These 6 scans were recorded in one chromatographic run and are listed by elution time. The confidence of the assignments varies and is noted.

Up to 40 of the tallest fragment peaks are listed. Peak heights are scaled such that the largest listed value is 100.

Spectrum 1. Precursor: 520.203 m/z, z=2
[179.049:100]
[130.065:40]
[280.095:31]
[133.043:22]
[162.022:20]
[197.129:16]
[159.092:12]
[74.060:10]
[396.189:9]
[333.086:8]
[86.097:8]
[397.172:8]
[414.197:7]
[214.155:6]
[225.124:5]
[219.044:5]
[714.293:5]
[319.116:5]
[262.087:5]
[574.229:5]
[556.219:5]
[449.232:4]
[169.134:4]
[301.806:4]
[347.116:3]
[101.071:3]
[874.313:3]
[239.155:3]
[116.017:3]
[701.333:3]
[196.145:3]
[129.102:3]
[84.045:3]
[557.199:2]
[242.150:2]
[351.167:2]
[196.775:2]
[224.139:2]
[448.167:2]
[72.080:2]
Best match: QLGDC(+57.02)WTC(+57.02)
Posterior probability: 0.99
Marked peaks: T immonium 74.06, Q-NH3 immonium 84.05, L/I immonium 86.10, a1 101.07, C(cam) immonium 133.04, W immonium 159.09, y1 179.05, a2 214.16, b2-H2O 224.14, b2-NH3 225.12, b2 242.15, y2-H2O 262.09, y2 280.10, GDC(+57.02) internal 333.09, C(+57.02)W internal 347.12, b4-H2O 396.19, b4-NH3 397.17, b4 414.20, y3-H2O 448.17, b5-H2O 556.22, b5-NH3 557.20, b5 574.23

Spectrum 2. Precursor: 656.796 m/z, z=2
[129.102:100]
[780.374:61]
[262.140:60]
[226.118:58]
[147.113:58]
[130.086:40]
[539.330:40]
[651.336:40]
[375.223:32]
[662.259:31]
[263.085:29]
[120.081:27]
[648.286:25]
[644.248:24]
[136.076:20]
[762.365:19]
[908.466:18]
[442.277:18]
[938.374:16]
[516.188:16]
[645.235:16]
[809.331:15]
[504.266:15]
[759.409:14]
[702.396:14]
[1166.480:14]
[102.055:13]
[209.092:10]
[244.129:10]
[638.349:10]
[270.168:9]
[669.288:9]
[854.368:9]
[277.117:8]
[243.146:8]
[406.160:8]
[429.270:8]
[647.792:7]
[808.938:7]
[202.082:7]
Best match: C(+39.99)FNKEFELDK
Posterior probability: 0.70
Marked peaks: E immonium 102.06, F immonium 120.08, y1-H2O 129.10, y1-NH3 130.09, y1 147.11, NK internal 243.15, y2-H2O 244.13, y2 262.14, a2 263.09, EF internal 277.12, y3 375.22, EFE internal 406.16, y4 504.27, b4-NH3 516.19, b5-H2O 644.25, b5-NH3 645.24, precursor-H2O²⁺ 647.79, precursor-NH3²⁺ 648.29, y5 651.34, b5 662.26, y6-H2O 762.37, y6 780.37, b6 809.33, y7 908.47, b7 938.37, b9 1166.48

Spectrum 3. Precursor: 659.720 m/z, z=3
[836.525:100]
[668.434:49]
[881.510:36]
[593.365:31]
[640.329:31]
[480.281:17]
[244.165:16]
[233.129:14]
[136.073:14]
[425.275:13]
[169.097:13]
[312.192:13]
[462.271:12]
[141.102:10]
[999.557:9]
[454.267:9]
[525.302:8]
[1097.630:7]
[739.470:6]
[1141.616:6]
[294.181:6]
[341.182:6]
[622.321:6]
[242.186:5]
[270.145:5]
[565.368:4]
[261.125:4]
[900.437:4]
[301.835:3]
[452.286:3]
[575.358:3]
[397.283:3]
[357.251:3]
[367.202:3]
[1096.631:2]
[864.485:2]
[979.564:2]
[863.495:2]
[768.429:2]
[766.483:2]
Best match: LKPATALADPYPAPTLIPK
Posterior probability: 0.45
Other contenders: LKPATALADPYPAPTIIPK (0.45)
Marked peaks (first sequence): Y immonium 136.07, PA-CO internal 141.10, PA internal 169.10, PY-CO internal 233.13, b2 242.19, y2 244.17, PY internal 261.13, PAT internal 270.15, PTL-H2O internal 294.18, PTL internal 312.19, PATA internal 341.18, y3 357.25, PTLI internal 425.28, PATAL internal 454.27, PAPTL internal 480.28, PATALA internal 525.30, PAPTLI internal 593.37, y6 668.43, y7 739.47, b8 766.48, y8 836.53, b9-H2O 863.50, b9-NH3 864.49, b9 881.51, y10 1096.63, b11 1141.62

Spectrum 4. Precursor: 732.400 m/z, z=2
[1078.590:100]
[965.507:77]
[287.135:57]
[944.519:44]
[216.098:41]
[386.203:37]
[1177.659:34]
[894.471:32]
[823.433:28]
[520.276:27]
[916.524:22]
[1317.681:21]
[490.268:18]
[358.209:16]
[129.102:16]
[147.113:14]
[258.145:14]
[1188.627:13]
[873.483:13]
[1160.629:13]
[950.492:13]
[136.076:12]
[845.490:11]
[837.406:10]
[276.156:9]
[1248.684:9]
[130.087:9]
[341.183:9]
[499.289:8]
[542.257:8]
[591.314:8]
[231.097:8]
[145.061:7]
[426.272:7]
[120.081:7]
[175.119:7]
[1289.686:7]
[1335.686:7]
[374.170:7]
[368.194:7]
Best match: not identified

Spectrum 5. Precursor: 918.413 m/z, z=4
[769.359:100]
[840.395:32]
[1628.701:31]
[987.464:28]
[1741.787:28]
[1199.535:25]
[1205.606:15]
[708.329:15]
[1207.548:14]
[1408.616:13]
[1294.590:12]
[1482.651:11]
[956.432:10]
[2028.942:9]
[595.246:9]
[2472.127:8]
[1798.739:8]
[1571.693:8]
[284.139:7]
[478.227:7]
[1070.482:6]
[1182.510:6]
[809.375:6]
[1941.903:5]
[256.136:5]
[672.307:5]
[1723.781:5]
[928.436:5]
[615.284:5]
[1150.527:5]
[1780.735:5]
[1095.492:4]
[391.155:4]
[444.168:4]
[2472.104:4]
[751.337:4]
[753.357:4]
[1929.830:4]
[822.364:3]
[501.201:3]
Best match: C(+39.99)KHWITFNEPWC(+57.02)SSILGYNSGYFAPGHTSDR
Posterior probability: 0.70
Marked peaks: PW internal 284.14, b3-H2O 391.16, PWC(+57.02) internal 444.17, y4 478.23, b4 595.25, y5 615.28, y6 672.31, b5 708.33, y7-H2O 751.34, y7 769.36, b6 809.38, y8 840.40, b7 956.43, y9 987.46, b8 1070.48, y10 1150.53, b9-NH3 1182.51, b9 1199.54, y11 1207.55, y12 1294.59, y13 1408.62, b11 1482.65, y14 1571.69, y15 1628.70, y16-H2O 1723.78, y16 1741.79, b14-H2O 1798.74, b15 1929.83, y18 1941.90, y19 2028.94, y22 2472.10

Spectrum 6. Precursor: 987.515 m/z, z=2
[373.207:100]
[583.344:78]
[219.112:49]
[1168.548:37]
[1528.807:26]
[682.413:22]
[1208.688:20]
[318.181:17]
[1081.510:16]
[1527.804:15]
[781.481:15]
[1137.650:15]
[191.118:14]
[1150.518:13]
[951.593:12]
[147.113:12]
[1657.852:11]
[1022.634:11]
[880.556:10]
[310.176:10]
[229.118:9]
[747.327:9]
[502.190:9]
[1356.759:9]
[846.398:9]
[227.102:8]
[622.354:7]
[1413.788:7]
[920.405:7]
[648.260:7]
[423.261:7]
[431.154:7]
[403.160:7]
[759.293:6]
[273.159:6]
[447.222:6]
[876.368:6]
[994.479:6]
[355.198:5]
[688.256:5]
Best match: FAVEN(+0.98)GFADAAVVVPIPEK
Posterior probability: 0.90
Marked peaks: y1 147.11, a2 191.12, b2 219.11, PE internal 227.10, VE internal 229.12, b3 318.18, y3-H2O 355.20, y3 373.21, b4 447.22, y5 583.34, y6 682.41, y7 781.48, y8 880.56, y9 951.59, y11 1137.65, y12 1208.69, y15 1527.80, y15 iso1 1528.81

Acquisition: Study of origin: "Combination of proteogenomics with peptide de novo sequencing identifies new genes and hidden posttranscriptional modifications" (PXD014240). Source organism: Sordaria macrospora. The sample: strain: R19027 (wild type); genotype: wild type; genome: PRJNA391581; material: mycelium; time: 7 days; medium: BMM liquid medium; method: trypsin digestion, pH 8. Proteins were subjected to digestion with trypsin.